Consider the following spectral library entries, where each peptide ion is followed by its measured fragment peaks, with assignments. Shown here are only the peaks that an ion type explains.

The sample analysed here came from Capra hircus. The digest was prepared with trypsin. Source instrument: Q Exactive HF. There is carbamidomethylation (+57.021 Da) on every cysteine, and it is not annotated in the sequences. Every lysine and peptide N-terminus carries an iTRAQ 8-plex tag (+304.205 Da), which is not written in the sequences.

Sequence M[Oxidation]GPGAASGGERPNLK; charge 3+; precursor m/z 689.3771
MZ 305.208 INT 41 = intact tag
MZ 388.247 INT 97 = y4++
MZ 445.266 INT 27 = b2-CH4SO
MZ 451.316 INT 31 = y1
MZ 452.248 INT 58 = b1
MZ 661.410 INT 21 = y3-NH3
MZ 666.868 INT 29 = y10++
MZ 668.044 INT 100 = parent-CH4SO+++
MZ 775.492 INT 58 = y4
MZ 779.437 INT 53 = y13++
MZ 807.944 INT 92 = y14++
MZ 1174.675 INT 25 = y8
MZ 1261.710 INT 36 = y9
Certainty: 99%

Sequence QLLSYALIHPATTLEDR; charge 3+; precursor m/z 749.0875
MZ 110.071 INT 100 = Imm-H
MZ 136.076 INT 26 = Imm-Y
MZ 158.092 INT 4 = y1-NH3
MZ 169.098 INT 5 = int PA
MZ 175.119 INT 30 = y1
MZ 235.119 INT 7 = int HP
MZ 270.146 INT 4 = int PAT
MZ 290.146 INT 11 = y2
MZ 305.211 INT 4 = intact tag
MZ 322.141 INT 4 = int SYA
MZ 433.267 INT 31 = b1
MZ 511.258 INT 4 = y9-H2O++
MZ 518.357 INT 5 = a2
MZ 546.352 INT 19 = b2
MZ 659.438 INT 16 = b3
MZ 728.463 INT 13 = b4-H2O
MZ 734.370 INT 9 = y6
MZ 746.472 INT 14 = b4
MZ 805.409 INT 10 = y7
MZ 884.450 INT 4 = y8-H2O
MZ 885.443 INT 4 = y8-NH3
MZ 891.526 INT 9 = b5-H2O
MZ 902.457 INT 55 = y8
MZ 909.531 INT 14 = b5
MZ 980.567 INT 33 = b6
MZ 1039.513 INT 13 = y9
MZ 1093.653 INT 12 = b7
MZ 1094.661 INT 13 = b7 13C
Certainty: 99%

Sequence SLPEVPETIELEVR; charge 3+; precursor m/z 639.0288
MZ 102.055 INT 8 = Imm-E
MZ 158.093 INT 10 = y1-NH3
MZ 175.119 INT 41 = y1
MZ 187.144 INT 11 = int TI-CO
MZ 199.108 INT 62 = int PE-CO
MZ 215.140 INT 12 = int TI
MZ 227.103 INT 83 = int PE
MZ 243.136 INT 12 = int IE
MZ 257.161 INT 9 = y2-NH3
MZ 274.188 INT 47 = y2
MZ 310.141 INT 16 = int PET-H2O
MZ 326.173 INT 11 = int PEV
MZ 328.150 INT 26 = int PET
MZ 392.241 INT 64 = b1
MZ 403.232 INT 8 = y3
MZ 477.330 INT 28 = a2
MZ 487.314 INT 32 = b2-H2O
MZ 505.325 INT 100 = b2
MZ 516.314 INT 35 = y4
MZ 645.359 INT 44 = y5
MZ 703.427 INT 28 = a4
MZ 731.419 INT 96 = b4
MZ 758.441 INT 23 = y6
MZ 802.496 INT 12 = a5
MZ 830.488 INT 19 = b5
MZ 859.492 INT 62 = y7
MZ 970.520 INT 10 = y8-H2O
MZ 988.527 INT 32 = y8
MZ 1085.584 INT 64 = y9
Certainty: 99%

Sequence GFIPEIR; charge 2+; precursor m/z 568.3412
MZ 112.087 INT 9 = Imm-R-NH3
MZ 158.092 INT 18 = y1-NH3
MZ 175.119 INT 98 = y1
MZ 199.108 INT 12 = int PE-CO
MZ 227.103 INT 42 = int PE
MZ 271.176 INT 28 = y2-NH3
MZ 288.203 INT 100 = y2
MZ 340.188 INT 15 = int IPE
MZ 362.232 INT 39 = b1
MZ 481.304 INT 37 = a2
MZ 497.272 INT 47 = y4-NH3
MZ 509.299 INT 62 = b2
MZ 514.298 INT 41 = y4
MZ 594.387 INT 14 = a3
MZ 622.383 INT 36 = b3
MZ 774.451 INT 10 = y6
MZ 848.476 INT 10 = b5
Certainty: 90%

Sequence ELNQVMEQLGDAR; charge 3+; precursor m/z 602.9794
MZ 101.071 INT 32 = Imm-Q
MZ 102.055 INT 19 = Imm-E
MZ 104.054 INT 26 = Imm-M
MZ 175.120 INT 35 = y1
MZ 246.157 INT 100 = y2
MZ 418.200 INT 16 = y4
MZ 434.252 INT 68 = b1
MZ 531.291 INT 19 = y5
MZ 547.337 INT 37 = b2
MZ 661.377 INT 29 = b3
MZ 789.435 INT 59 = b4
MZ 919.431 INT 45 = y8
Certainty: 99%